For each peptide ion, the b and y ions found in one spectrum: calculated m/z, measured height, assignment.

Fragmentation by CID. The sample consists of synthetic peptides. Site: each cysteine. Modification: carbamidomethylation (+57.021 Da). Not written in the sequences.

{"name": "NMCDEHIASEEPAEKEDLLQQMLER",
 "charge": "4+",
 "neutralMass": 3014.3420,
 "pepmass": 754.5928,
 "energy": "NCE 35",
 "mz": [850.438,924.093,658.748,971.371,1049.938,676.345,804.403,742.793,823.362,567.294,904.737,917.487,1106.480,867.042,548.286,650.191,832.408,993.396,1022.996,1058.403,743.707,417.246,700.295,870.750,662.600,947.751,594.226,780.675,706.012,871.361,914.959,1316.488,967.774,1170.510,787.250,394.129,486.189,935.883,402.705,624.258,653.323,789.393,801.911,900.334,304.162,450.671,459.247,581.243,707.274,807.314,1030.571,1187.446,338.676,511.264,529.705,610.308,637.824,682.333,766.393,979.480,1234.539,246.091,406.121,468.250,515.789,521.148,534.943,1115.057,573.303,1300.059],
 "rel": [100,77,50,49,47,34,26,25,25,24,24,24,23,22,19,17,15,15,15,15,14,13,13,13,12,12,11,11,10,10,10,10,9,9,7,6,6,6,5,5,5,5,5,5,4,4,4,4,4,4,4,4,3,3,3,3,3,3,3,3,3,2,2,2,2,2,2,2,1,1],
 "annotation": ["y14++","y23+++","b11++","b8","b18++","y5","y6","b13++","b21+++","y14+++","b23+++","y7","b19++","b22+++","y4","b5","y21+++","b17++","y17++","b9","y19+++","y3","b18+++","y22+++","b17+++","b24+++","b10++","b20+++","y18+++","b15++","y15++","b11","y24+++","b20++","b6","b6++","b8++","b16++","y6++","b16+++","y16+++","y20+++","y13++","b7","y2","b7++","y7++","b15+++","b12++","b14++","y8","b10","y5++","y12+++","b9++","y15+++","y10++","y17+++","y12++","y16++","b21++","b2","b3","y11+++","y8++","b4","y13+++","y19++","y9++","b22++"]}

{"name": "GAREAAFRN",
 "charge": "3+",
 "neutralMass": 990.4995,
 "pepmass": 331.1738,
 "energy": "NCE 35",
 "mz": [436.230,278.646,218.619,243.127,507.267,254.137,485.247,289.162,430.230,432.228,556.284,414.210,285.167,352.180,129.066,289.656,133.061,143.087,467.746],
 "rel": [100,67,27,25,21,20,18,13,13,13,12,10,8,5,3,3,2,2,2],
 "annotation": ["y3","b6++","y3++","b5++","y4","y4++","b5","y2","b8++","y7++","b6","b4","b3","b7++","b2","y5++","y1","b3++","y8++"]}

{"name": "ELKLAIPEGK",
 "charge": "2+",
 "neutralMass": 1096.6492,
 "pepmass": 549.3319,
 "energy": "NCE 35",
 "mz": [430.230,727.435,614.351,484.313,428.269,204.134,855.530,668.434,371.229,543.314,894.529,555.350,951.551,243.134,333.177,476.279,765.487,968.614,334.721,383.247],
 "rel": [100,100,59,53,42,27,25,19,13,13,12,4,4,2,2,2,2,2,1,1],
 "annotation": ["y4","y7","y6","b4","y8++","y2","y8","b6","b3","y5","b8","b5","b9","b2","y3","b9++","b7","y9","b6++","b7++"]}

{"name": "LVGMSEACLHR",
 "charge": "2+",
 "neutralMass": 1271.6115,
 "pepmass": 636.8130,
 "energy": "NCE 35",
 "mz": [530.737,872.404,1060.466,580.271,585.293,656.330,785.372,270.181,1098.507,312.178,436.706,425.262,502.226,213.160,617.296,961.448,1003.445,393.190,401.222,488.254,549.757,688.333,848.364],
 "rel": [100,45,38,18,18,18,12,11,10,8,7,6,6,4,3,3,3,2,2,2,2,2,2],
 "annotation": ["y9++","y7","y9","y10++","y4","y5","y6","b3","b10","y2","y7++","y3","y8++","b2","b6","b9","y8","y6++","b4","b5","b10++","b7","b8"]}

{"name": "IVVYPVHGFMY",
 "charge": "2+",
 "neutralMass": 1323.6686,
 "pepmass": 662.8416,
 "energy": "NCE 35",
 "mz": [1112.523,850.392,1013.455,556.765,572.344,213.160,1012.561,312.228,1143.602,313.122,475.292,654.270,425.699,507.231,506.784,606.299,808.472,1211.592,671.413,753.339,517.212],
 "rel": [100,81,81,50,43,30,28,25,24,18,14,11,6,5,4,4,3,3,2,2,1],
 "annotation": ["y9","y7","y8","y9++","b5","b2","b9","b3","b10","y2","b4","y5","y7++","y8++","b9++","y10++","b7","y10","b6","y6","y4"]}

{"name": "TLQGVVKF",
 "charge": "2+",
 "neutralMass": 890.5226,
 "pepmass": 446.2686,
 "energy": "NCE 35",
 "mz": [677.398,726.451,549.340,166.086,215.139,598.356,294.181,339.203,363.729,499.287,393.250,343.198,395.745,492.318,400.219],
 "rel": [100,64,56,55,50,47,30,30,30,22,18,13,5,5,4],
 "annotation": ["y6","b7","y5","y1","b2","b6","y2","y6++","b7++","b5","y3","b3","y7++","y4","b4"]}

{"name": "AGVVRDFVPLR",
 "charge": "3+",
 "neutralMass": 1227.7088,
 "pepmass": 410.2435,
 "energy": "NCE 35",
 "mz": [385.256,422.737,501.298,579.343,550.832,193.132,373.203,745.399,484.324,746.420,327.203,451.764,844.468,483.304,228.134,288.203,129.066,242.156,299.669,471.264,598.331],
 "rel": [100,28,28,26,22,20,20,19,9,9,7,7,7,6,4,4,2,2,2,1,1],
 "annotation": ["y3","b8++","y8++","y10++","y9++","y3++","b7++","b7","y4","y6","b4","y7++","b8","b5","b3","y2","b2","b5++","b6++","b9++","b6"]}

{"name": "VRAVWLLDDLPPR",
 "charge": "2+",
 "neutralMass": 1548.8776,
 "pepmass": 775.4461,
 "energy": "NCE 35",
 "mz": [1068.584,482.309,953.557,597.336,1181.668,369.224,1294.715,1124.610,712.362,825.446,272.172,725.446,838.530,938.531,1223.678,256.177,612.362,639.864,647.861,1375.773],
 "rel": [100,86,31,19,12,7,5,4,3,3,2,2,2,2,2,1,1,1,1,1],
 "annotation": ["b9","y4","b8","y5","b10","y3","y11","y9","y6","y7","y2","b6","b7","y8","y10","b2","b5","b11++","y11++","b12"]}

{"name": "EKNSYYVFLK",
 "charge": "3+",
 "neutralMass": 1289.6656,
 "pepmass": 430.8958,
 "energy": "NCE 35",
 "mz": [669.397,506.334,407.265,335.202,253.670,311.645,393.177,416.734,442.711,260.197,147.113,204.136,622.283,572.787,785.346],
 "rel": [100,66,37,32,12,7,6,4,4,3,2,2,2,1,1],
 "annotation": ["y5","y4","y3","y5++","y4++","b5++","b6++","y6++","b7++","y2","y1","y3++","b5","b9++","b6"]}